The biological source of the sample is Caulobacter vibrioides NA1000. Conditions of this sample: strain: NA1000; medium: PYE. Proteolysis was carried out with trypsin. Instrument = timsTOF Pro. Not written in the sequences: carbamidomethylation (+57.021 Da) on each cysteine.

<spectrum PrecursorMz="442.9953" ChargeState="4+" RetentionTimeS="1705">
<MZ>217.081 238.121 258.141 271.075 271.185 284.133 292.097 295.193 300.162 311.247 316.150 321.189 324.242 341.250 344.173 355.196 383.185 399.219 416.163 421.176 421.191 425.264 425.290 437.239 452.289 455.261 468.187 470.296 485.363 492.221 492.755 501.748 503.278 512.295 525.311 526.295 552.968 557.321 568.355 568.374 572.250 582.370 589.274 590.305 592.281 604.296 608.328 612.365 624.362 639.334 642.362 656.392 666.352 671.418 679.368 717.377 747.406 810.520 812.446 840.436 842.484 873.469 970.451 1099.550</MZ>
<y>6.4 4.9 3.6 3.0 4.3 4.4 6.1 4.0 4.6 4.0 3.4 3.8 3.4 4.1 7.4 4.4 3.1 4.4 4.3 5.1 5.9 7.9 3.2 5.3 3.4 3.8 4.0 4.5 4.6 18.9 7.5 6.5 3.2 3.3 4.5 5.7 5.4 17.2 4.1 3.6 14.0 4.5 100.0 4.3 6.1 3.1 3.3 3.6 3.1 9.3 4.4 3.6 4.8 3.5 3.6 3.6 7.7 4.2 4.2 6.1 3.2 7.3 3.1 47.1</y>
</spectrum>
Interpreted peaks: 421.191 y3 +MDR | 492.221 y4 +A | 589.274 y5 +P | 717.377 y6 +K | 873.469 y8 +GV | 437.239 y8++ | 501.748 y9++ +E | 1099.550 y10 +P | 557.321 b5 | 572.250 y5-NH3 | 492.755 y9-H2O++ | 217.081 SE internal | 316.150 SEV internal | 470.296 EVKL internal
Candidates, best first:
#1 ISEVKLPEGVKPAMDR, very high
Mods: none | Formula: C77H133N21O24S | Share of listed intensity explained: 53% | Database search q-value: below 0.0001 | Source protein: Large ribosomal subunit protein bL25 (rplY, B8GZU9) | Protein's organism: Caulobacter vibrioides | Neutral mass: 1767.952 Da | Residues the ladder does not order: I1-K5, G9-V10, M14-R16